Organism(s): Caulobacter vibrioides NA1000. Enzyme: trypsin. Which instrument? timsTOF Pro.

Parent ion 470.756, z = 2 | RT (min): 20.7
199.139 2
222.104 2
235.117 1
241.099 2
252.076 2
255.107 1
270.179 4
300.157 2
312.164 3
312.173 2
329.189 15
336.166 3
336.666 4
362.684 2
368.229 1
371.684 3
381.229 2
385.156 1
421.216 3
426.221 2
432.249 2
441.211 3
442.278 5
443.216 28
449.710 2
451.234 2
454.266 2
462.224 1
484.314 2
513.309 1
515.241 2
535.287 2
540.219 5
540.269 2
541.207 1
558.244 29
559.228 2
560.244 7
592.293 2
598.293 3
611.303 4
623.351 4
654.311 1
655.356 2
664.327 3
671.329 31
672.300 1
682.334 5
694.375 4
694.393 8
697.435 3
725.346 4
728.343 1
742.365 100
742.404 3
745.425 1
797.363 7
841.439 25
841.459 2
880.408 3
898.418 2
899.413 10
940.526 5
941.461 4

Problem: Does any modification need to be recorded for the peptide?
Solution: No, none.

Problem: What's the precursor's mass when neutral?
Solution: Result 939.497 Da; calc: (m/z − 1.00728) × 2.

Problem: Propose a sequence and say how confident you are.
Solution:
  VVALDMHR - very high

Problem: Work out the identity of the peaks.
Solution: 199.14 is b2 | 270.18 is b3 | 312.17 is y2 | 336.17 is y5 2+ | 362.68 is y6-H2O 2+ | 371.68 is y6 2+ | 421.22 is y7 2+ | 443.22 is y3 | 541.21 is y4-NH3 | 558.24 is y4 | 654.31 is y5-NH3 | 671.33 is y5 | 725.35 is y6-NH3 | 742.37 is y6 | 841.44 is y7

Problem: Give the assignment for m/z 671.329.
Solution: m/z 671.329 is y5: the last 5 residues (LDMHR), charge 1+.